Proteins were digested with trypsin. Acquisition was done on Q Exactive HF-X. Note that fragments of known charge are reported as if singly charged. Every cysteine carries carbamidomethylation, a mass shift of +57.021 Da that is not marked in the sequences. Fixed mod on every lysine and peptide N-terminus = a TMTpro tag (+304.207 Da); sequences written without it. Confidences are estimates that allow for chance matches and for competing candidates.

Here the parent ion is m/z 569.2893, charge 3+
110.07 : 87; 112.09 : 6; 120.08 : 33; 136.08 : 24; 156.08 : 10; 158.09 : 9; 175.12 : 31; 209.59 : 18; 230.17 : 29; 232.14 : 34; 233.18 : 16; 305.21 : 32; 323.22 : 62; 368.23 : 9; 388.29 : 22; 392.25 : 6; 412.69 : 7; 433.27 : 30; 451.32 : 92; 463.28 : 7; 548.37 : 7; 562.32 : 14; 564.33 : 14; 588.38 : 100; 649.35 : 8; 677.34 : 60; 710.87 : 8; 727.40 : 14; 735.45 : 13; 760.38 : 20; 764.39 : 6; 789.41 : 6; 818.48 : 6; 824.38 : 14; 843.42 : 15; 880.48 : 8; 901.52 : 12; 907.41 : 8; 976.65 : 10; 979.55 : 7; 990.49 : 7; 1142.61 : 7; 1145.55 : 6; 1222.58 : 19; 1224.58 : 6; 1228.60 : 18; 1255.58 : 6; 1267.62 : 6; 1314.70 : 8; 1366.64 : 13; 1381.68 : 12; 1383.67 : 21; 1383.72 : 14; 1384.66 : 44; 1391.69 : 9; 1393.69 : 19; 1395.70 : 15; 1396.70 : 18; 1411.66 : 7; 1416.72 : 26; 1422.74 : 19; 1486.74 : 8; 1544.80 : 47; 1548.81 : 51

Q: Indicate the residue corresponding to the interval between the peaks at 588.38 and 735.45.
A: The residue matching the gap of 147.07 is phenylalanine (F), residue mass 147.07.

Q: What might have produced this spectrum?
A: QEDM[+15.9949]M[+15.9949]FHK (0.99)

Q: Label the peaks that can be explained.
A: imm(H) (110.07); imm(F) (120.08); intact tag (305.21); y(3)++ (368.23); b(1) (433.27); y(1) (451.32); b(2) (562.32); y(2) (588.38); a(3) (649.35); b(3) (677.34); y(3) (735.45); b(4)-CH4SO (760.38); y(4)-CH4SO (818.48); b(4) (824.38); b(5)-CH4SO (907.41); y(7)-H2O (1255.58)

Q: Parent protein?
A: Adenylate cyclase type 5 (ADCY5, O95622), residues 452 to 459.

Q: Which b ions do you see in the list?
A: b1, b2, b3 and b4.

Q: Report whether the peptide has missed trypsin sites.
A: It has none.

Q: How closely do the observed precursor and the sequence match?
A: By calculation the m/z is 569.2893, which means an error of 0.0 ppm.